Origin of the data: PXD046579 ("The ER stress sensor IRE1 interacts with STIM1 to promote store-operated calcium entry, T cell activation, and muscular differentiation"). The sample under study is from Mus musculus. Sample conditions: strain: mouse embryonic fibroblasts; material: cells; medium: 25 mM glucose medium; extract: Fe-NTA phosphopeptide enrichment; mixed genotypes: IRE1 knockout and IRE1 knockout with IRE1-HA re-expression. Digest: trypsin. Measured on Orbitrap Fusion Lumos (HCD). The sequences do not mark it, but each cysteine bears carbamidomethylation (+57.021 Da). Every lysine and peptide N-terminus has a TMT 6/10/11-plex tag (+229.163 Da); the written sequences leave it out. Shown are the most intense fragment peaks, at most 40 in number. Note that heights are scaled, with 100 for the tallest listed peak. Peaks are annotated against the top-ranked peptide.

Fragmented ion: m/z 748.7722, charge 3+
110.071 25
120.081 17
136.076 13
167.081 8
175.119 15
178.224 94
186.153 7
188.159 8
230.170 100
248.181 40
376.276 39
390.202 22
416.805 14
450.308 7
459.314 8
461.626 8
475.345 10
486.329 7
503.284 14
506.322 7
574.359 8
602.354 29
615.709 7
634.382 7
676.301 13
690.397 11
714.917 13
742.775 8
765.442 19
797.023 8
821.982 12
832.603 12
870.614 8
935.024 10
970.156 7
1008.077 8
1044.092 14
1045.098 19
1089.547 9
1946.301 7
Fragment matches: {"376.276": "y1+", "475.345": "y2+", "832.603": "y3+", "416.805": "y3++", "714.917": "y9++", "765.442": "y10++", "821.982": "y11++", "390.202": "b1+", "503.284": "b2+", "602.354": "b3+", "935.024": "b13++", "574.359": "a3+", "742.775": "precursor-H2O+++", "120.081": "imm F", "136.076": "imm Y", "230.170": "intact tag"}
Proposed peptide: CLVLTGFGGYDKVK, 0.99
Mods: only the fixed ones
Precursor mass error: -0.4 ppm
Backbone bonds with an ion: 8 of 13
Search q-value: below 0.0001
Organism: Mus musculus
Observed mass: 2243.295 Da